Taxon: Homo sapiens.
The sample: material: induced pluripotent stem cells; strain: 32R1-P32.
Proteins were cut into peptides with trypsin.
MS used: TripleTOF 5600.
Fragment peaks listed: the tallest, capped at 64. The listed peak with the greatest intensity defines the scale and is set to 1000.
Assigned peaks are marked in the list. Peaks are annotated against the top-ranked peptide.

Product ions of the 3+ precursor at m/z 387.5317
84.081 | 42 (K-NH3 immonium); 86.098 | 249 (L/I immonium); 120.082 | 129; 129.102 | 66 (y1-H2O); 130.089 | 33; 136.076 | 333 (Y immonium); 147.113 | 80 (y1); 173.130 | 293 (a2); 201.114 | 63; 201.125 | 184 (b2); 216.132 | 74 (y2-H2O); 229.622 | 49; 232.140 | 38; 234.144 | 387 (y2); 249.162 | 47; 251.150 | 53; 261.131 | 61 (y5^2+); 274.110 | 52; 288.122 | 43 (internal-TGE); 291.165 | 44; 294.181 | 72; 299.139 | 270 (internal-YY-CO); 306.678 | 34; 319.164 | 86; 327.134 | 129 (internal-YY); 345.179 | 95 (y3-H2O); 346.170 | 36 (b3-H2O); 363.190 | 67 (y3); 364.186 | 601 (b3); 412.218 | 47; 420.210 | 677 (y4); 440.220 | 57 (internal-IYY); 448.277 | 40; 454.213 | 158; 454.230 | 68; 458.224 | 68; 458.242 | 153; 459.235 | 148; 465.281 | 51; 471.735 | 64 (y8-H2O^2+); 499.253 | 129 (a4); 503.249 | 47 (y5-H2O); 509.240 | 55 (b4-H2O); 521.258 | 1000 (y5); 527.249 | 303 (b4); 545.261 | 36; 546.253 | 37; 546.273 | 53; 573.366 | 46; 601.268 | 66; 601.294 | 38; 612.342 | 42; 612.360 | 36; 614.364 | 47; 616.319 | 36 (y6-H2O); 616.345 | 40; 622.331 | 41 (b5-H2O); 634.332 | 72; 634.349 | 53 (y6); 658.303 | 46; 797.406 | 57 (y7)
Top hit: SIYYITGESK (prob. 99%)
Modifications: none
Elemental formula: C53H81N11O18
Monoisotopic mass: 1159.5761 Da
Mass error: -2.4 ppm
Intensity explained: 74%
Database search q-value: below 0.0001
Observed mass: 1159.573 Da
Stretches of unproven order: S1-I2